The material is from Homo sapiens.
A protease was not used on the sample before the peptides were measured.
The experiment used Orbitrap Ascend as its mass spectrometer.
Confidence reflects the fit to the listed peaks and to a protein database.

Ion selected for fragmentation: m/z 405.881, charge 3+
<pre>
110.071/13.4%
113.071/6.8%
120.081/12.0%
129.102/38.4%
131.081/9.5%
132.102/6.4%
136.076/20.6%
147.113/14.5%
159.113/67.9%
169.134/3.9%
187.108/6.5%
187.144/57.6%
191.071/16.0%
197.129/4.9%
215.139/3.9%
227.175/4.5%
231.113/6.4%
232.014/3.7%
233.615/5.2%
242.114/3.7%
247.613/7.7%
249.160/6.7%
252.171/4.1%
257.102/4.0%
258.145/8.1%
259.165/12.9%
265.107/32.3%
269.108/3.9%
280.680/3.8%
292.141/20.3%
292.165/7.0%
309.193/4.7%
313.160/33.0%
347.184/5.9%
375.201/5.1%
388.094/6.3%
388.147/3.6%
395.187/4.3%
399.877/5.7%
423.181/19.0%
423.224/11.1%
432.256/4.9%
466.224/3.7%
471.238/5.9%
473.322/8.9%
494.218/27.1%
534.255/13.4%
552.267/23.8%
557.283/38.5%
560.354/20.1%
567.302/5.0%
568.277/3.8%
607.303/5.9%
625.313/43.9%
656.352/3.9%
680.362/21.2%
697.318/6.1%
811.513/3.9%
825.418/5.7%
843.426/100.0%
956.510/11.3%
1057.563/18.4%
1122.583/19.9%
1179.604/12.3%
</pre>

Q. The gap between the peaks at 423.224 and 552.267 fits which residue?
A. With a residue mass of 129.043, glutamate (E) matches the gap of 129.043.

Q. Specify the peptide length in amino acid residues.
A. Length: 10 residues.

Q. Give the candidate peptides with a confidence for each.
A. GTTIYKEFEK
Probability correct: 99%
Other contenders: none

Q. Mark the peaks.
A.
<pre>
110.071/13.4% unknown
113.071/6.8% unknown
120.081/12.0% immonium F
129.102/38.4% y1-H2O
131.081/9.5% a2
132.102/6.4% unknown
136.076/20.6% immonium Y
147.113/14.5% y1
159.113/67.9% unknown
169.134/3.9% unknown
187.108/6.5% unknown
187.144/57.6% unknown
191.071/16.0% unknown
197.129/4.9% unknown
215.139/3.9% unknown
227.175/4.5% unknown
231.113/6.4% unknown
232.014/3.7% unknown
233.615/5.2% unknown
242.114/3.7% b3-H2O
247.613/7.7% unknown
249.160/6.7% unknown
252.171/4.1% unknown
257.102/4.0% unknown
258.145/8.1% y2-H2O
259.165/12.9% unknown
265.107/32.3% unknown
269.108/3.9% unknown
280.680/3.8% unknown
292.141/20.3% unknown
292.165/7.0% unknown
309.193/4.7% unknown
313.160/33.0% unknown
347.184/5.9% unknown
375.201/5.1% unknown
388.094/6.3% unknown
388.147/3.6% unknown
395.187/4.3% unknown
399.877/5.7% precursor-H2O+++
423.181/19.0% unknown
423.224/11.1% y3
432.256/4.9% unknown
466.224/3.7% unknown
471.238/5.9% unknown
473.322/8.9% unknown
494.218/27.1% unknown
534.255/13.4% y4-H2O
552.267/23.8% y4
557.283/38.5% unknown
560.354/20.1% unknown
567.302/5.0% unknown
568.277/3.8% internal-YKEF
607.303/5.9% unknown
625.313/43.9% unknown
656.352/3.9% unknown
680.362/21.2% y5
697.318/6.1% unknown
811.513/3.9% unknown
825.418/5.7% y6-H2O
843.426/100.0% y6
956.510/11.3% y7
1057.563/18.4% y8
1122.583/19.9% unknown
1179.604/12.3% unknown
</pre>

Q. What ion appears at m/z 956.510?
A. m/z 956.510 is labelled y7, which refers to the last 7 residues (IYKEFEK), charge 1+.

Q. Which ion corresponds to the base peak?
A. m/z 843.426 is identified as y6, representing the last 6 residues (YKEFEK), charge 1+.

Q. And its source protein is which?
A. Succinate--CoA ligase [ADP/GDP-forming] subunit alpha, mitochondrial (SUCLG1, P53597), residues 333 to 342.

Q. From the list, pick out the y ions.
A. y1, y3, y4, y5, y6, y7 and y8.